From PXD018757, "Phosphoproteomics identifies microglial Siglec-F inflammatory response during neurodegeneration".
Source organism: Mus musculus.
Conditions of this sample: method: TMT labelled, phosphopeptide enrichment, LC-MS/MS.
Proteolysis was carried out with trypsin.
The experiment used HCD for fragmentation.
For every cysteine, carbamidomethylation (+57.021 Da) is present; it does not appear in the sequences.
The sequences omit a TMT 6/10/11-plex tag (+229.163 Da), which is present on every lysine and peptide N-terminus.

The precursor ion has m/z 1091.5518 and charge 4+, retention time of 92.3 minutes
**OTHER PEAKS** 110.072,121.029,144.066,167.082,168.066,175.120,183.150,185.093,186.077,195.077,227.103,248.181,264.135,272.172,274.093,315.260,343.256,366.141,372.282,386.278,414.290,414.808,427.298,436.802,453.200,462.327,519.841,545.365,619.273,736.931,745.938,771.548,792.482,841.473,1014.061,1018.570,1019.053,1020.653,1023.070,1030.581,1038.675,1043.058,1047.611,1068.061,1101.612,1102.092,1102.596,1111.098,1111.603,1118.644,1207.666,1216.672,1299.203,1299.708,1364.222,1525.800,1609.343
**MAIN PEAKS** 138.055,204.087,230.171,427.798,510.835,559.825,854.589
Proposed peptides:
* IAKT(+79.97)PSPPEEPS(+79.97)PLPS(+79.97)PTASPNHTLAPASPAPVRPR | very low, 35%
* IAKTPS(+79.97)PPEEPS(+79.97)PLPS(+79.97)PTASPNHTLAPASPAPVRPR | very low, 30%
The doubt is over which residue is modified.
Observed mass: 4362.178 Da
Matched peaks for the first candidate: 175.12 [y(1) +R], 272.17 [y(2) +P], 792.48 [y(7)], 1047.61 [y(10) +PAS], 1118.64 [y(11) +A], 559.83 [y(11)^2], 1019.05 [y(20)^2], 343.26 [b(1) +I], 414.29 [b(2) +A], 771.55 [b(3) +K], 386.28 [b(3)^2], 1030.58 [y(10)-17], 1101.61 [y(11)-17], 1102.09 [y(22)-98^2], 854.59 [b(4)-98], 427.80 [b(4)-98^2], 1038.68 [b(6)-98], 519.84 [b(6)-98^2], 1216.67 [b(7)-17], 745.94 [b(10)-98^2], 315.26 [a(1)], 453.20 [internal PPEE], 110.07 [imm H], 230.17 [tag ion], 1102.60 [y(22)-98^2 isotope]